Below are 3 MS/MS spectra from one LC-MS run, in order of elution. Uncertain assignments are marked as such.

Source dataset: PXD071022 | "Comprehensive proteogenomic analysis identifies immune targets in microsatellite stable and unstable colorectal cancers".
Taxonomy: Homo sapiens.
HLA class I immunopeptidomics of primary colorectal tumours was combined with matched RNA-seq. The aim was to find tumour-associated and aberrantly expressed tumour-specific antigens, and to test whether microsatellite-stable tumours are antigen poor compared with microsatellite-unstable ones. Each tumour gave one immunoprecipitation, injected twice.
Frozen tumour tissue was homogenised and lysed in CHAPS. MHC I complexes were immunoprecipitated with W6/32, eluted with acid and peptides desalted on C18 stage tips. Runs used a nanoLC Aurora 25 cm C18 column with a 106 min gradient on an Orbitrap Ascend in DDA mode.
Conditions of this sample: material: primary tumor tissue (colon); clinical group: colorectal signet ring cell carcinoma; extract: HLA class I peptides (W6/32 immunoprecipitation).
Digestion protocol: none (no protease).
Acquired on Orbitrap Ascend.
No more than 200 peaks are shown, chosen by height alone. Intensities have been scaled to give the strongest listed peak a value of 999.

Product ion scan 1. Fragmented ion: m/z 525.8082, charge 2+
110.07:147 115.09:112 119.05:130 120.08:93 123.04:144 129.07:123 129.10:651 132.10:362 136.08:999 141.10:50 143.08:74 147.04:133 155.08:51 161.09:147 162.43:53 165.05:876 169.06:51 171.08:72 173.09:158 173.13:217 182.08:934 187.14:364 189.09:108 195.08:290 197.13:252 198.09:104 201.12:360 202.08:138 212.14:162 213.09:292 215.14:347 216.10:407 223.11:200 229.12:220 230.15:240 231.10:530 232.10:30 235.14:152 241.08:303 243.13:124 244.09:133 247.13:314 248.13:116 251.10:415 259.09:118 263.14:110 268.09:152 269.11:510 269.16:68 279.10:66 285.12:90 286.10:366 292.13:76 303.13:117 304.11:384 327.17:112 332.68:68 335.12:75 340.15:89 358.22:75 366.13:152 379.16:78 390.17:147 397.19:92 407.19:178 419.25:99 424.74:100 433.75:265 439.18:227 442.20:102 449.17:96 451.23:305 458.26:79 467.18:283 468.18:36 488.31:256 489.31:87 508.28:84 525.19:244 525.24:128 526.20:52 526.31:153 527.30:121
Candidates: not identified
Neutral mass: 1049.602 Da

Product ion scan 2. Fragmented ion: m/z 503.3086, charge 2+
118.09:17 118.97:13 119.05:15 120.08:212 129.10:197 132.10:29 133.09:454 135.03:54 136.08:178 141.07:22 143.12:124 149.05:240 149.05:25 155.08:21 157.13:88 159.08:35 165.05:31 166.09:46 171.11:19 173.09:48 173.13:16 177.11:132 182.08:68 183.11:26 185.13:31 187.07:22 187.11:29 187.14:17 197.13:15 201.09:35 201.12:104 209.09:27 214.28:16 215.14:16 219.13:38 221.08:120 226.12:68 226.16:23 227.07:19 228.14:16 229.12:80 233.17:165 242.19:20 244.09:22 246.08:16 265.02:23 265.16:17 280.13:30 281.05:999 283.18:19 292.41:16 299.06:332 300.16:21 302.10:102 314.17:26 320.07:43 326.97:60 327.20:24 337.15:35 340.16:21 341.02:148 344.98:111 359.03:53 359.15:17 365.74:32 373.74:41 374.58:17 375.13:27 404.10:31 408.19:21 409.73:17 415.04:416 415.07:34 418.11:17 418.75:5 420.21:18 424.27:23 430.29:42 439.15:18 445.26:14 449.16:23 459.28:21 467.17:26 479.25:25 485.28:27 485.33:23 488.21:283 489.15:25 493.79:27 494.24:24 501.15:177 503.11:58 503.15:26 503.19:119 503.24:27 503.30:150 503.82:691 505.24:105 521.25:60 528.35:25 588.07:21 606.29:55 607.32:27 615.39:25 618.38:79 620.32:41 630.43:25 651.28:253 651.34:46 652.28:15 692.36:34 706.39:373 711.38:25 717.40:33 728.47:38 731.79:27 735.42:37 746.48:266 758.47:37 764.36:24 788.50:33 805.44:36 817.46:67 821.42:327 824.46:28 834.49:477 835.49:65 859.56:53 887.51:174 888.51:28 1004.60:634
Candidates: not identified
Neutral mass: 1004.603 Da

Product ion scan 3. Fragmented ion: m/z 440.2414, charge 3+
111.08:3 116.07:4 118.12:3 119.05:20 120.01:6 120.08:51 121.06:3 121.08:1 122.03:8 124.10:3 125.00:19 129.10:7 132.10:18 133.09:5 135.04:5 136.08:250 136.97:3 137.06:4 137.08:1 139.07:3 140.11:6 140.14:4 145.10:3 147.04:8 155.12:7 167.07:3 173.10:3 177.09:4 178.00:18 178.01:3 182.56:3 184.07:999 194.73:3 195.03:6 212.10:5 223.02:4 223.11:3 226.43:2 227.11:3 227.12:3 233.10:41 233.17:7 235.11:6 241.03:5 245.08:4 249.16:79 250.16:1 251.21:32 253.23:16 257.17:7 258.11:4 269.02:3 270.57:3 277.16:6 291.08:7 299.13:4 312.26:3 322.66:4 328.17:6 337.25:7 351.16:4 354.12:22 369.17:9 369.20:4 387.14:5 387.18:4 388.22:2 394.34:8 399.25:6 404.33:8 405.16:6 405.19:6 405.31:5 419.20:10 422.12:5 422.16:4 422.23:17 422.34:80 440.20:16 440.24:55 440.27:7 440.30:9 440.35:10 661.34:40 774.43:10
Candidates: no reliable match
Neutral mass: 1317.702 Da